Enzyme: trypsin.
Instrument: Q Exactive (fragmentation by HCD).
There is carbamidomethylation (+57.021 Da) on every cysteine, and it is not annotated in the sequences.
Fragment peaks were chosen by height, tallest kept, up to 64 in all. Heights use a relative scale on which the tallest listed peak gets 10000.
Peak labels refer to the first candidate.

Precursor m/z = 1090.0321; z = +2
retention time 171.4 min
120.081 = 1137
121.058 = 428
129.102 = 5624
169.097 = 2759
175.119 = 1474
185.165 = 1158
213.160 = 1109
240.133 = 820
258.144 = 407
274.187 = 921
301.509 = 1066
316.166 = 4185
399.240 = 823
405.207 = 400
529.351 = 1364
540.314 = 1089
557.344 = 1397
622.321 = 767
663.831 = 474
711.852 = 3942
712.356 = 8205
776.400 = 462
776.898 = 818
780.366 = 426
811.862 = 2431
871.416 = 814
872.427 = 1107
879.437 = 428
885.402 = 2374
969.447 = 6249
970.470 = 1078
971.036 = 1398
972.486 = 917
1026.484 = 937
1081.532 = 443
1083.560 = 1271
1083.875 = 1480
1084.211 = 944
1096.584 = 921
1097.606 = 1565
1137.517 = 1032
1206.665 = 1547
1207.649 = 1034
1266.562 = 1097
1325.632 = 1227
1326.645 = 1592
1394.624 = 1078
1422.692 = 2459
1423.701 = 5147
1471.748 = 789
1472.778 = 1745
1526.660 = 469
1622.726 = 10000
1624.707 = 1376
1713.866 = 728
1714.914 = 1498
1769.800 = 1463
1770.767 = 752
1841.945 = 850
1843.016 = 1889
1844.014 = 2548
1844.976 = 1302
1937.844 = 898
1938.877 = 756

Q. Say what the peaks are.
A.
ion	m/z
y1 +R	175.119
y3 +TE	405.207
y6 +MML	780.366
y7 +V	879.437
y9 +EE	1137.517
y10 +E	1266.562
y11 +Q	1394.624
y13 +PM	1622.726
y13++	811.862
y14 +F	1769.800
y14++	885.402
y16 +PA	1937.844
y16++	969.447
b5	557.344
b5-NH3	540.314
a5	529.351
precursor-NH3++	1081.532
internal PAF	316.166
F immonium	120.081

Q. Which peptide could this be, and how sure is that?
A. KLPAFPMQEEEVMMLTER - 99%

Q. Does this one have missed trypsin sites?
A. After K1; 1 in total.